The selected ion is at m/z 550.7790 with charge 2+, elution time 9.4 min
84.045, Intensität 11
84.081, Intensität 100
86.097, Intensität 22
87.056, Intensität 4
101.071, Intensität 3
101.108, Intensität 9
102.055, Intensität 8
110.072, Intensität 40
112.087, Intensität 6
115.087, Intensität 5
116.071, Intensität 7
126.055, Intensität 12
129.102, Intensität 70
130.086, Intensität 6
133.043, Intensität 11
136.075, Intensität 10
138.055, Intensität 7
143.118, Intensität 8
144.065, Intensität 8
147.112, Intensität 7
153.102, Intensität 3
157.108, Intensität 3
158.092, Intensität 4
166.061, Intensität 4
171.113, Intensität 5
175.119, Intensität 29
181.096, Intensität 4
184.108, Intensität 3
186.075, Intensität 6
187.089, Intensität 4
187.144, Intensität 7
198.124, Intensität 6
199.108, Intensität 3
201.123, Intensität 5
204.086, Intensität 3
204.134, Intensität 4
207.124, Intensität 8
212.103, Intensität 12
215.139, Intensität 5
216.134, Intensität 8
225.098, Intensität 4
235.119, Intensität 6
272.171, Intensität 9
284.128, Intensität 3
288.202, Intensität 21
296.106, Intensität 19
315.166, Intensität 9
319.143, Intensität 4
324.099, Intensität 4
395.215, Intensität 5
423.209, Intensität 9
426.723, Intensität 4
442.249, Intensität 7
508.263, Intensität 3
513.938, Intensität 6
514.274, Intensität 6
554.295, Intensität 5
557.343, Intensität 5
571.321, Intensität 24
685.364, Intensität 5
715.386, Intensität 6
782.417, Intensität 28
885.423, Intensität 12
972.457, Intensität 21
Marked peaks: 84.045 Imm-E-H2O | 84.081 Imm-K-NH3 | 86.097 Imm-L/I | 87.056 Imm-N | 101.108 a1 | 102.055 Imm-E | 112.087 Imm-R-NH3 | 157.108 y1-H2O | 158.092 y1-NH3 | 175.119 y1 | 198.124 b2-H2O | 199.108 b2-NH3 | 216.134 b2 | 288.202 y2 | 319.143 b3 | 554.295 y5-NH3 | 571.321 y5 | 685.364 y6 | 782.417 y7 | 885.423 y8 | 972.457 y9
Sequence: KSCPNPGEIR
Reliability: 99%
Close rivals: none close
Precursor mass error: -0.9 ppm
Share of listed intensity explained: 48%
From protein: Complement decay-accelerating factor (CD55, P08174)
Order not shown by the fragments: P6-E8

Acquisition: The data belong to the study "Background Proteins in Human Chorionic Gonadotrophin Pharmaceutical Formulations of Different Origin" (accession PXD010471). Sample organism: Homo sapiens. The sample was digested using trypsin. Instrument and fragmentation method: Q Exactive, HCD.